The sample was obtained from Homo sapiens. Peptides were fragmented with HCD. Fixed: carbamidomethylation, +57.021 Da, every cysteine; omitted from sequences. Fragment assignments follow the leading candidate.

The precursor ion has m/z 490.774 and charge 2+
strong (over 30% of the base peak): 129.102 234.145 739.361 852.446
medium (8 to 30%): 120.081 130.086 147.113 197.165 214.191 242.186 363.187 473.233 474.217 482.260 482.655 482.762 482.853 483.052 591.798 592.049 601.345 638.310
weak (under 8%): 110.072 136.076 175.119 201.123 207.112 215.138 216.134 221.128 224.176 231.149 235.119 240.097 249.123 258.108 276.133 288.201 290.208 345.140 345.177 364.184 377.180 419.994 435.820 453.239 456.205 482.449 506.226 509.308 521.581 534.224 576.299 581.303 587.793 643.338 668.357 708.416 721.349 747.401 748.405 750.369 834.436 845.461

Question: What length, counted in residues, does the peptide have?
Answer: The peptide has 8 residues.

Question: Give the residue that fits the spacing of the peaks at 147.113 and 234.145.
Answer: With a residue mass of 87.032, serine (S) matches the gap of 87.032.

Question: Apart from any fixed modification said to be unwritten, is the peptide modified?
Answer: Modifications to report: none.

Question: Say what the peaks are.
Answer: 147.113: y1 +K, 234.145: y2 +S, 363.187: y3 +E, 638.310: y5 +FQ, 739.361: y6 +T, 852.446: y7 +I, 242.186: b2 +KI, 747.401: b6, 834.436: b7 +S, 129.102: y1-H2O, 130.086: y1-NH3, 216.134: y2-H2O, 345.177: y3-H2O, 473.233: y4-H2O, 474.217: y4-NH3, 721.349: y6-H2O, 224.176: b2-H2O, 214.191: a2, 482.260: parent-NH3++, 215.138: internal IT, 221.128: internal TF-CO, 240.097: internal QE-H2O, 249.123: internal TF, 258.108: internal QE, 276.133: internal FQ, 345.140: internal QES, 377.180: internal TFQ, 506.226: internal TFQE, 120.081: F immonium, 482.762: parent-NH3++ isotope

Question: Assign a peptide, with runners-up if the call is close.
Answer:
  KITFQESK 99%